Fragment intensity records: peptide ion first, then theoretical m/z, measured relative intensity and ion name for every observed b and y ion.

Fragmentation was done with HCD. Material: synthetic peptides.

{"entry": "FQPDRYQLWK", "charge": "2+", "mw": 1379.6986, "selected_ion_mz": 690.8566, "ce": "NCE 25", "mz_array": [147.113,276.134,333.192,446.276,524.764,553.293,617.322,617.804,893.499,935.437,1048.521,1105.579,1234.600], "intensity_array": [16,47,24,5,5,66,11,11,8,11,42,100,24], "assignment": ["y1","b2","y2","y3","b8^2","y8^2","y9^2","b9^2","y6","b7","b8","y8","b9"]}

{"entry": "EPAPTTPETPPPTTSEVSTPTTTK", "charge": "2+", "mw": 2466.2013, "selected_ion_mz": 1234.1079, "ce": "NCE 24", "mz_array": [547.309,597.288,735.388,772.396,924.431,935.968,986.492,1085.542,1121.060,1446.732,1543.785,1644.833,1870.928], "intensity_array": [28,22,11,22,28,33,6,50,17,11,100,11,44], "assignment": ["y5","b6","y7","y15^2","b9","y18^2","y19^2","y21^2","y22^2","y14","y15","y16","y18"]}

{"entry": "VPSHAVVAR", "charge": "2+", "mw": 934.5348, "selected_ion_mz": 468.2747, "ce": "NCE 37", "mz_array": [175.119,197.128,246.156,284.160,326.698,345.224,370.214,418.741,444.293,492.257,515.330,591.325,652.389,739.421,836.474], "intensity_array": [19,7,6,2,87,13,31,38,43,5,100,3,29,65,22], "assignment": ["y1","b2","y2","b3","y6^2","y3","y7^2","y8^2","y4","b5","y5","b6","y6","y7","y8"]}

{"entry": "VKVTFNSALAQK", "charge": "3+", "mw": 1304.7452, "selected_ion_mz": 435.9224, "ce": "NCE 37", "mz_array": [138.089,147.113,228.171,230.150,265.668,275.171,327.239,345.203,346.208,366.206,428.287,459.293,530.330,575.355,617.362,689.398,731.405,776.430,847.467,878.473,979.521], "intensity_array": [2,45,24,5,5,37,10,2,100,3,7,82,27,7,21,3,8,3,1,1,2], "assignment": ["y2^2","y1","b2","y4^2","y5^2","y2","b3","b6^2","y3","y7^2","b4","y4","y5","b5","y6","b6","y7","b7","b8","y8","y9"]}

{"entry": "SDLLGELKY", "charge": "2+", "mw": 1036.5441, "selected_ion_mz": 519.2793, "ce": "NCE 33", "mz_array": [182.081,203.066,310.176,316.150,361.708,418.250,423.260,429.234,486.256,552.303,609.324,615.298,722.408,728.383,835.492,950.519], "intensity_array": [19,47,53,81,2,1,26,6,1,4,100,7,59,3,26,4], "assignment": ["y1","b2","y2","b3","y6^2","y7^2","y3","b4","b5","y4","y5","b6","y6","b7","y7","y8"]}